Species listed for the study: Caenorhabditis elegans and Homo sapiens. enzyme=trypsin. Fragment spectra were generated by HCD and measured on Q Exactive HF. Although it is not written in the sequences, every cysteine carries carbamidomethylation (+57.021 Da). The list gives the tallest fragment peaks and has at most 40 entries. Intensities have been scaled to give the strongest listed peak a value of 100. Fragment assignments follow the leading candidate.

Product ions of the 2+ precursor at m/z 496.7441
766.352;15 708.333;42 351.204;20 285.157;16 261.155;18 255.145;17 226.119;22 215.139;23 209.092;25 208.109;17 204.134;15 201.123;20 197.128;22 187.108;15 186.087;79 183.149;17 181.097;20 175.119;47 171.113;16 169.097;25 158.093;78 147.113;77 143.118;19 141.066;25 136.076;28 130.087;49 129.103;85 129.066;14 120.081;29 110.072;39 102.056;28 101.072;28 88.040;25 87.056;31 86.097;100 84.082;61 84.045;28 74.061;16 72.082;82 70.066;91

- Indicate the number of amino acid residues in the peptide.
  Peptide length = 10 residues.

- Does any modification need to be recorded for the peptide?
  No modification to report.

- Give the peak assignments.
  147.11 y1, 204.13 y2, 351.20 y3, 708.33 y7, 186.09 b2, 285.16 b3, 129.10 y1-H2O, 130.09 y1-NH3, 187.11 y2-NH3, 87.06 a1, 158.09 a2, 72.08 imm V, 84.05 imm Q-NH3, 84.08 imm K-NH3, 88.04 imm D, 101.07 imm Q, 120.08 imm F

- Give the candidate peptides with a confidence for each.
  NAVGGQDFGK
Estimated confidence: 99%
Lower-ranked matches: n/a